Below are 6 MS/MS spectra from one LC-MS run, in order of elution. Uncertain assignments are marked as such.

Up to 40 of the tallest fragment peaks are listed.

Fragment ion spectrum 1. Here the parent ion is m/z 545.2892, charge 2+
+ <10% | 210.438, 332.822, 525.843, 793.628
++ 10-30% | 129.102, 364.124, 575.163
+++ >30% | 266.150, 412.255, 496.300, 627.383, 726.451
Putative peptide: S[Phospho]PVVSKPPAK
Confidence: highly likely, 90%
Also possible: none close
Precursor error: +0.7 ppm; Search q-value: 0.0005; Protein match: TATA element modulatory factor (TMF1, P82094); Residues: 112-121; Protein's organism: Homo sapiens; Observed mass: 1088.564 Da; Residues the ladder does not order: S1-V3, S5-K6, P7-K10
Peaks accounted for:
129.102,y1-18
266.150,b3-98
364.124,b3
412.255,y4
496.300,p-98^2
627.383,y6
726.451,y7

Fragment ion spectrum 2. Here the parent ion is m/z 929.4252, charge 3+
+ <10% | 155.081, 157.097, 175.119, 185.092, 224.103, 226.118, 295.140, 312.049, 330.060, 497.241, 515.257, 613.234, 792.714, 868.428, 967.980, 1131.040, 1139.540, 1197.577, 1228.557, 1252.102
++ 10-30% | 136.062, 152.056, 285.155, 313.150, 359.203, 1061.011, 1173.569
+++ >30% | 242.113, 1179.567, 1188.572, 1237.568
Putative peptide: SPGAPSAGEAEARPSPSTTPLPDSS[Phospho]PSR
Confidence: more likely than not, 75%
Also possible: SPGAPSAGEAEARPSPSTTPLPDS[Phospho]SPSR (less likely, 10%); none of these (less likely, 15%)
Same sequence; the site is what is uncertain.
Protein match: NHS-like protein 1 (NHSL1, Q5SYE7); Residues: 1167-1194; Protein's organism: Homo sapiens; Observed mass: 2785.254 Da
Peaks accounted for, assuming the first:
155.081,int(PG)
157.097,a2
175.119,y1
185.092,b2
224.103,b3-18
226.118,int(PGA)
242.113,b3
285.155,a4
295.140,b4-18
313.150,b4
359.203,y3
497.241,b6
515.257,y5-98
613.234,y5
967.980,y19-98^2
1061.011,y21-98^2
1131.040,b24^2
1188.572,y24-98^2
1228.557,y24-18^2

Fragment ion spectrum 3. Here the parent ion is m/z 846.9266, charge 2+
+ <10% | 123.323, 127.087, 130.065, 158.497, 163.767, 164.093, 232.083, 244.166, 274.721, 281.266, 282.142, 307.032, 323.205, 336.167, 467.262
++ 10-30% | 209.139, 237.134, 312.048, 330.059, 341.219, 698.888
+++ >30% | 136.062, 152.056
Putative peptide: TPHVQAVQGPLGS[Phospho]PPK
Confidence: highly likely, 90%
Also possible: none close
Precursor error: -0.6 ppm; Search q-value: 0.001; Protein match: Plectin (PLEC, Q15149); Residues: 113-128; Protein's organism: Homo sapiens; Observed mass: 1691.839 Da; Residues the ladder does not order: T1-H3, V4-S13, P15-K16
Peaks accounted for:
244.166,y2
323.205,y3-18
336.167,b3
341.219,y3
467.262,y5-98
698.888,y14-98^2

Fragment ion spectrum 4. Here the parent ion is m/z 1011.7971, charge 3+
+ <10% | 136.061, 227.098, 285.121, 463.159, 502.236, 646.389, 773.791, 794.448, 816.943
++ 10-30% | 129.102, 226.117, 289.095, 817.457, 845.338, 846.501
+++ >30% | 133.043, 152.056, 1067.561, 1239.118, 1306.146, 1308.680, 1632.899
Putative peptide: GAC[Carbamidomethyl]ST[Phospho]PDMPQFEPVKTETMTVSSLAIR
Confidence: more likely than not, 75%
Also possible: GAC[Carbamidomethyl]S[Phospho]TPDMPQFEPVKTETMTVSSLAIR (less likely, 15%)
Same sequence; the site is what is uncertain.
Protein match: Band 4.1-like protein 1 (EPB41L1, Q9H4G0); Residues: 682-708; Protein's organism: Homo sapiens; Observed mass: 3032.369 Da
Peaks accounted for, assuming the first:
133.043,immonium C(cam)
226.117,int(PQ)
289.095,b3
646.389,y6
816.943,y15^2
846.501,y8
1067.561,y19^2
1239.118,y22^2
1308.680,y12
1632.899,y15

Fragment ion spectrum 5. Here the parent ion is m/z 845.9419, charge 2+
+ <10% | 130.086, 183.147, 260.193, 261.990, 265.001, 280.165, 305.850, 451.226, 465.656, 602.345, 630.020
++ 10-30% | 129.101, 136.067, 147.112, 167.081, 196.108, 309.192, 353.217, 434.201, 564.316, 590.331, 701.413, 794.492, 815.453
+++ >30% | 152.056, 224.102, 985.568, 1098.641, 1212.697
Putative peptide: TS[Phospho]PINLGLNVNDLLK
Confidence: highly likely, 90%
Also possible: T[Phospho]SPINLGLNVNDLLK (less likely, 10%)
Same sequence; the site is what is uncertain.
Precursor error: -0.6 ppm; Protein match: Protein Tob1 (TOB1, P50616); Residues: 204-218; Protein's organism: Homo sapiens; Observed mass: 1689.869 Da; Residues the ladder does not order: T1-I4, G7-L8, N11-L13
Peaks accounted for, assuming the first:
129.101,y1-18
130.086,y1-17
147.112,y1
260.193,y2
602.345,y5
701.413,y6
815.453,y7
985.568,y9
1098.641,y10
1212.697,y11

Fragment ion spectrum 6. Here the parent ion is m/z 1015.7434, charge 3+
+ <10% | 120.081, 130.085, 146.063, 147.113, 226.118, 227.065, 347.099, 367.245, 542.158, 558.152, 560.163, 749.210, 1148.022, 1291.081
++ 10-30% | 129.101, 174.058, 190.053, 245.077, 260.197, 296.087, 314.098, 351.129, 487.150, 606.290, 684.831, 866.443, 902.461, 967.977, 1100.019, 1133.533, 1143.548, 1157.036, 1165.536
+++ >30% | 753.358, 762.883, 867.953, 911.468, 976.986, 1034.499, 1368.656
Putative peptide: [Acetyl]-MEDS[Phospho]M[Oxidation]DMDMSPLRPQNYLFGC[Carbamidomethyl]ELK
Confidence: highly likely, 95%
Also possible: none close
Precursor error: -1.7 ppm; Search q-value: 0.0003; Protein match: Nucleophosmin (NPM1, P06748); Residues: 1-24; Protein's organism: Homo sapiens; Observed mass: 3044.208 Da; Residues the ladder does not order: E2-D6, P11-L12, P14-Q15, N16-Y17, G20-E22
Peaks accounted for:
120.081,immonium F
129.101,y1-18
130.085,y1-17
146.063,a1
147.113,y1
174.058,b1
226.118,int(PQ)
227.065,int(ED-18)
245.077,int(ED)
260.197,y2
347.099,int(GC[Carbamidomethyl]E)
367.245,int(PLR)
487.150,b4-98
606.290,y5
684.831,y11^2
749.210,b6-98
753.358,y6
762.883,y12^2
866.443,y7
867.953,y14^2
902.461,y15-18^2
911.468,y15^2
967.977,y16-18^2
976.986,y16^2
1034.499,y17^2
1100.019,y18^2
1143.548,y9
1368.656,y11

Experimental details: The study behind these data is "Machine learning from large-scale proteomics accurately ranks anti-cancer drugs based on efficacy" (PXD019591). Sample: Homo sapiens. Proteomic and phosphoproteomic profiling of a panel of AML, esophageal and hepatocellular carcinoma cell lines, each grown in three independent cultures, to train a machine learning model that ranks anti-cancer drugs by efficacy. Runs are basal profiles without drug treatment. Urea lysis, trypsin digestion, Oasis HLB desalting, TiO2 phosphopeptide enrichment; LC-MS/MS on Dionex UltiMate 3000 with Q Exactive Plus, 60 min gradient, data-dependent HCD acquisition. Sample conditions: material: cancer cell line. Proteins were digested with trypsin. Acquisition was done on Q Exactive Plus.